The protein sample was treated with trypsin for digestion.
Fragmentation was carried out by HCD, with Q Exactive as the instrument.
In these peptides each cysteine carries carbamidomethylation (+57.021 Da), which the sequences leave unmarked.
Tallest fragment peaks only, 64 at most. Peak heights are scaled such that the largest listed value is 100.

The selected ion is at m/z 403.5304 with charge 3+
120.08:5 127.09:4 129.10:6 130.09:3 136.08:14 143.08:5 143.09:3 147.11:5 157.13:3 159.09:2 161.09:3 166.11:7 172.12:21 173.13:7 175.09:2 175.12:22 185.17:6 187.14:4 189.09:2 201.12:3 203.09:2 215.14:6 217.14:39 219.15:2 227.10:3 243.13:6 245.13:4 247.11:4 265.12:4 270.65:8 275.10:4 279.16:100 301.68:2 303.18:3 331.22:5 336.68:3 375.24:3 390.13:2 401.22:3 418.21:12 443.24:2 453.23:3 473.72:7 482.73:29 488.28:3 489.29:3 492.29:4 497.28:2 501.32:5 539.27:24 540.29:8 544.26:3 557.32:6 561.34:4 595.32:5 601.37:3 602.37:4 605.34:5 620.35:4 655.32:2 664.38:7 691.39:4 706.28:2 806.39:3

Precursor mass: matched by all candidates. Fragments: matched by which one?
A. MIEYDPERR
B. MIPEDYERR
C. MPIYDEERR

A

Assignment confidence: 99%
Fragment assignments: 279.16 = y4++, 217.14 = a2, 482.73 = y7++, 539.27 = y8++, 175.12 = y1, 136.08 = imm. Y, 418.21 = y6++, 270.65 = y4-NH3++, 540.29 = y4-NH3, 473.72 = y7-H2O++, 166.11 = y2++, 557.32 = y4, 215.14 = internal IE-CO, 243.13 = internal IE, 331.22 = y2, 245.13 = b2, 336.68 = y5++, 227.10 = internal PE, 655.32 = y5-NH3, 443.24 = y3-NH3